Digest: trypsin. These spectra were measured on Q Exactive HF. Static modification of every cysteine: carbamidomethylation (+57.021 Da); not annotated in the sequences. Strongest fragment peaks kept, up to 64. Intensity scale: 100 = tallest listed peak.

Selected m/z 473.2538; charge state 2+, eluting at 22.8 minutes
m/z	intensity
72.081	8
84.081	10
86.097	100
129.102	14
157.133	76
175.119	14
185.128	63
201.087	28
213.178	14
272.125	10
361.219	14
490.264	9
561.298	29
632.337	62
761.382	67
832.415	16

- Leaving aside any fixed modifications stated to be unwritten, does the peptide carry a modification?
  No, nothing to report.

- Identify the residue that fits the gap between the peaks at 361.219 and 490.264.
  They sit 129.045 apart, and that matches glutamate (E) (residue mass 129.043).

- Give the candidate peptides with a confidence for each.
  1. LAEAAESVR, near certain

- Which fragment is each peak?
  72.081: Imm-V
86.097: Imm-L/I
157.133: a2
175.119: y1
185.128: b2
201.087: internal AE
272.125: internal AEA
361.219: y3
490.264: y4
561.298: y5
632.337: y6
761.382: y7
832.415: y8